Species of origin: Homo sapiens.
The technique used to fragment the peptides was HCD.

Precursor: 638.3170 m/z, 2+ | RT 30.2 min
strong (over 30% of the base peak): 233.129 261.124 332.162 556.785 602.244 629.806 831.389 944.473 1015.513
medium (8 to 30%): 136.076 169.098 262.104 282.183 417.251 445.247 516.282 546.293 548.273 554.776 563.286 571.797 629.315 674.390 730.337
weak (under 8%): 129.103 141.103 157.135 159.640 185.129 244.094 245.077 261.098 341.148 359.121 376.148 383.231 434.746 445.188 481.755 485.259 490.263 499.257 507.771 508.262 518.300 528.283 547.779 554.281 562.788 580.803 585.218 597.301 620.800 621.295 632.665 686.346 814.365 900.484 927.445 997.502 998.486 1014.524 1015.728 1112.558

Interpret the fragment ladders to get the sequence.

The precursor ion at m/z 638.3170 carries charge 2+, so its neutral mass is 1274.619 Da.

In the y series, reading runs from the C-terminus and begins at water plus a proton (19.018):
y2 262.104: +243.086 = a gap (could be D + Q, or E + N, or G + W, in either order)
y3 376.148: +114.044 = N
y5 602.244: +226.096 = a gap (could be E + P, in either order)
y6 730.337: +128.093 = K
y7 831.389: +101.052 = T
y8 944.473: +113.084 = L/I
y9 1015.513: +71.040 = A
y10 1112.558: +97.045 = P
Taking the last y ion from MH+ leaves 163.07 = Y

b series, N-terminal end first, starting from the mass of a proton (1.007):
b2 261.124: +260.117 = a gap (could be L/I + M(+15.99), or P + Y, in either order)
b3 332.162: +71.038 = A
b4 445.247: +113.085 = L/I
b5 546.293: +101.046 = T
b6 674.390: +128.097 = K
b8 900.484: +226.094 = a gap (could be E + P, in either order)
b9 1014.524: +114.040 = N
Subtract the last b ion from the whole peptide (MH+, less water): 243.09 = a gap (could be D + Q, or E + N, or G + W, in either order)

What the steps support is YPALTK<226.094>N<243.086>; they leave the rest open. L is written for L/I.

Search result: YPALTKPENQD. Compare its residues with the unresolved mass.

226.094 = PE (calculated 226.095)
243.086 = QD (calculated 243.086)
Total: 1274.614 Da calculated, 1274.619 Da from the precursor.

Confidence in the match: confident
Assignments:
y2	262.104
y3	376.148
y5	602.244
y6	730.337
y7	831.389
y8	944.473
y9	1015.513
y9++	508.262
y10	1112.558
y10++	556.785
b2	261.124
b3	332.162
b4	445.247
b5	546.293
b6	674.390
b8	900.484
b9	1014.524
b9++	507.771
b10++	571.797
y2-H2O	244.094
y2-NH3	245.077
y3-NH3	359.121
y5-NH3	585.218
y7-NH3	814.365
y8-NH3	927.445
y9-NH3	998.486
y10-H2O++	547.779
y10-NH3++	548.273
b5-H2O	528.283
b9-NH3	997.502
b9-NH3++	499.257
b10-H2O++	562.788
b10-NH3++	563.286
a2	233.129
a4	417.251
a5	518.300
parent-H2O++	629.315
parent-NH3++	629.806
int(PA-CO)	141.103
int(AL-CO)	157.135
int(PA)	169.098
int(AL)	185.129
int(PAL)	282.183
int(PEN)	341.148
int(PALT)	383.231
imm. Y	136.076